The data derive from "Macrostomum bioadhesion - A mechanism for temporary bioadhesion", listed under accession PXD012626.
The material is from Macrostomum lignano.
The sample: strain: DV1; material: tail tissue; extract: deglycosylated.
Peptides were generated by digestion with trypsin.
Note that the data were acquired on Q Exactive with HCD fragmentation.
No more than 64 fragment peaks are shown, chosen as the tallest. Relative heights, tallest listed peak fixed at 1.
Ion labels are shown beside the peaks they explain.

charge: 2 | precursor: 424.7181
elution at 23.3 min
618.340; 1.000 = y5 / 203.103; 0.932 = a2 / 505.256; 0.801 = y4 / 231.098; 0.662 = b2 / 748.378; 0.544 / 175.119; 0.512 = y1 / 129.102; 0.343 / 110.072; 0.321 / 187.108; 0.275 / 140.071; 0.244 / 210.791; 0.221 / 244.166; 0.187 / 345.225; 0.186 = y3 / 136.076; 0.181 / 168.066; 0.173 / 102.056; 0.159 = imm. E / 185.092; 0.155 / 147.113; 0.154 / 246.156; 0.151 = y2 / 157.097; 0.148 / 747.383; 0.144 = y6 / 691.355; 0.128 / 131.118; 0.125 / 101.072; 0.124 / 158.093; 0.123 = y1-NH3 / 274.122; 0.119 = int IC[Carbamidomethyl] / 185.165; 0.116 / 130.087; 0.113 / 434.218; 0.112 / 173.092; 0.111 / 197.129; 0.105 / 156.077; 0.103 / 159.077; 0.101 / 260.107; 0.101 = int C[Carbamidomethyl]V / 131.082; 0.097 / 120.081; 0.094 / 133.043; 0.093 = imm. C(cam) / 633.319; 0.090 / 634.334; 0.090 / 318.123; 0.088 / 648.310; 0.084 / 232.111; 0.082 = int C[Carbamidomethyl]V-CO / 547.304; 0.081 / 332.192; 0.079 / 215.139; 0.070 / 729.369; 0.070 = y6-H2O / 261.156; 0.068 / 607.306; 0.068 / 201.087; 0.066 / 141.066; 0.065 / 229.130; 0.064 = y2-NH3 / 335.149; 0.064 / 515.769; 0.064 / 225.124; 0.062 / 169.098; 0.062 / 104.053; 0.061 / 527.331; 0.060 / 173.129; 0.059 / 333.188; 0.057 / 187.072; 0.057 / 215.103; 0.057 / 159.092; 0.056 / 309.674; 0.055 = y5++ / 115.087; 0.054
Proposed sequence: TEIC[Carbamidomethyl]VAR
Conf.: secure
Formula: C34H61N11O12S | Calculated mass: 847.4222 Da | Error: -0.6 ppm | Backbone bonds with an ion: 6 of 6 | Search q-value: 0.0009 | Observed mass: 847.422 Da